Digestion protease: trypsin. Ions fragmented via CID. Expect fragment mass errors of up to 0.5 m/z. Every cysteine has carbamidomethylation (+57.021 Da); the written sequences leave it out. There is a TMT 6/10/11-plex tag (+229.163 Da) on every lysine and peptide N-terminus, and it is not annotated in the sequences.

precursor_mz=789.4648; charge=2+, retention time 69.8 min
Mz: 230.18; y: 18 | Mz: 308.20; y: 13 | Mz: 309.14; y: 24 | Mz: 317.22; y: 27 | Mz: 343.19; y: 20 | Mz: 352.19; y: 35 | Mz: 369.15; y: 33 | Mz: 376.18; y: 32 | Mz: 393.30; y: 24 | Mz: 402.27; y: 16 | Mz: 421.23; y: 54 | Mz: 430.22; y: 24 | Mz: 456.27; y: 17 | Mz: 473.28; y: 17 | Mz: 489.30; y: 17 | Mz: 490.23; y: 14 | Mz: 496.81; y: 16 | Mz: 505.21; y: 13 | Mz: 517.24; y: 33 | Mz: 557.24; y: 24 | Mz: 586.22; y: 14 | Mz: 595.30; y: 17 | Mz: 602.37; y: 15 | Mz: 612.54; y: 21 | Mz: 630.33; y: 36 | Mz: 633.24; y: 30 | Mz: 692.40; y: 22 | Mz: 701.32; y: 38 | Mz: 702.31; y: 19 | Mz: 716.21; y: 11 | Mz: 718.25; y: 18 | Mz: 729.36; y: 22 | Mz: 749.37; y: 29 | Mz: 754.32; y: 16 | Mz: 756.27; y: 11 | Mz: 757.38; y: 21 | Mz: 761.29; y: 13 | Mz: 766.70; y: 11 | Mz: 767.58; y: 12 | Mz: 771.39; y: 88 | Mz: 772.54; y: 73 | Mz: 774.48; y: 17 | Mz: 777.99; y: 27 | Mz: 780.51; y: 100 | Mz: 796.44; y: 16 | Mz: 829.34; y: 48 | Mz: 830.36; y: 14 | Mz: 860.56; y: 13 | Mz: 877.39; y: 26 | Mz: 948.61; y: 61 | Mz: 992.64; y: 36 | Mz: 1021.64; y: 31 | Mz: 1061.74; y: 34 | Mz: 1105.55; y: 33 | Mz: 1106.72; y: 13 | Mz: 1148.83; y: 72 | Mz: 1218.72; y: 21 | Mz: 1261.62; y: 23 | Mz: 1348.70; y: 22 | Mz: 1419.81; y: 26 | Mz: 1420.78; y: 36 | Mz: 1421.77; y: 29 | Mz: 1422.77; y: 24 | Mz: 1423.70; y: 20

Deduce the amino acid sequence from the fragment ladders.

Neutral mass 1576.915 Da (precursor m/z 789.4648, 2+).

y-ion series, C-terminus onward, starting at 19.018 (water plus a proton):
y 473.28: +454.26 = a gap that fits K(+229.16) + P (order open)
y 586.22: +112.94 = L/I
y 749.37: +163.15 = Y
y 877.39: +128.02 = Q
y 948.61: +71.22 = A
y 1061.74: +113.13 = L/I
y 1148.83: +87.09 = S
y 1261.62: +112.79 = L/I
From the last y ion up to MH+: 316.30 = S with the terminal +229.16

The b series is read from the N-terminus and starts from a proton (1.007):
b1 317.22: +316.21 = S with the terminal +229.16
b2 430.22: +113.00 = L/I
b3 517.24: +87.02 = S
b4 630.33: +113.09 = L/I
b5 701.32: +70.99 = A
b6 829.34: +128.02 = Q
b7 992.64: +163.30 = Y
b8 1105.55: +112.91 = L/I
b9 1218.72: +113.17 = L/I
Between the last b ion and the whole peptide (MH+ - H2O): 341.19 = unidentified residues

From these steps alone: SLSLAQYLL<gap 341.19>. I and L are not distinguished.

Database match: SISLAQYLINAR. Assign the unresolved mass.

The gap of 341.19 is NAR, calculated 341.181.
Total: 1576.914 Da calculated, 1576.915 Da from the precursor.

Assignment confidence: confident
Interpreted peaks: y4+ = 473.28, y5+ = 586.22, y6+ = 749.37, y7+ = 877.39, y8+ = 948.61, y9+ = 1061.74, y10+ = 1148.83, y11+ = 1261.62, b1+ = 317.22, b2+ = 430.22, b3+ = 517.24, b4+ = 630.33, b5+ = 701.32, b6+ = 829.34, b7+ = 992.64, b8+ = 1105.55, b9+ = 1218.72, y3-NH3+ = 343.19, y4-NH3+ = 456.27, a2+ = 402.27, a3+ = 489.30, a4+ = 602.37, precursor-H2O++ = 780.51, b5+ 13C = 702.31, b6+ 13C = 830.36, b8+ 13C = 1106.72